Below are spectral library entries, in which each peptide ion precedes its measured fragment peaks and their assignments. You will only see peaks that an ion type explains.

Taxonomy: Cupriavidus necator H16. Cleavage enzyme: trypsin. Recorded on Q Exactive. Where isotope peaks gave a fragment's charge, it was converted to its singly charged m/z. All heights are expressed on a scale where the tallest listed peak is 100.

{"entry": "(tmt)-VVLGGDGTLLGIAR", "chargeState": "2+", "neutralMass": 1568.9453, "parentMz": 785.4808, "mzs": [112.09,158.09,175.12,229.13,230.17,301.25,329.24,428.31,541.39,770.47,800.50,928.53,1029.57,1041.62,1142.66,1241.73,1569.96], "intensities": [6,7,33,6,90,23,38,22,10,10,34,8,17,6,17,24,100], "ion": ["imm R-NH3","y1-NH3","y1","y2-NH3","tag ion","a1","b1","b2","b3","b6","y8","b8","y11","b9","y12","y13","precursor"]}
ID confidence: 99%

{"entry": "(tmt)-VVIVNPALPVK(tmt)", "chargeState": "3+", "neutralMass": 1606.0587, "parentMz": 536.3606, "mzs": [141.10,169.10,214.12,230.17,301.25,329.24,376.28,428.31,475.35,541.39,572.40,640.46,685.48,726.51,754.50,851.56,922.60], "intensities": [8,10,8,40,5,12,62,23,19,47,100,49,12,4,96,6,5], "ion": ["internal-PA-CO","internal-PA","internal-VN","tag ion","a1","b1","y1","b2","y2","b3","y3","b4","y4","a5","b5","b6","b7"]}
ID confidence: 99%

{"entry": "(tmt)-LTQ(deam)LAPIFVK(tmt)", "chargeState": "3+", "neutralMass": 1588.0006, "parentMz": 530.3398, "mzs": [120.08,169.10,183.15,211.15,230.17,315.26,343.26,358.21,376.28,444.30,475.35,555.34,573.35,622.41,686.43,735.50,739.46,757.47,832.55,854.52,967.60], "intensities": [50,4,64,21,49,8,19,9,93,12,64,5,100,99,88,15,6,97,13,3,6], "ion": ["imm F","internal-AP","internal-PI-CO","internal-PI","tag ion","a1","b1","internal-PIF","y1","b2","y2","b3-H2O","b3","y3","b4","y4","b5-H2O","b5","y5","b6","b7"]}
ID confidence: 99%

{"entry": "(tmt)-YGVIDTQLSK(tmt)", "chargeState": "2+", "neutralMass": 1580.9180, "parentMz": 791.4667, "mzs": [101.07,136.08,230.17,325.19,343.20,365.24,376.28,393.24,450.26,463.31,521.33,549.33,576.39,634.41,662.41,704.45,777.44,805.50,878.49,903.51,920.53,978.55,1006.54,1033.61,1119.63,1132.69,1189.70,1581.93], "intensities": [6,2,65,8,2,7,15,10,13,12,9,18,9,2,8,5,23,18,4,2,9,2,7,8,5,2,8,100], "ion": ["imm Q","imm Y","tag ion","internal-TQL-H2O","internal-TQL","a1","y1","b1","b2","y2","a3","b3","y3","a4","b4","y4","b5","y5","b6","y6-NH3","y6","a7","b7","y7","b8","y8","y9","precursor"]}
ID confidence: 99%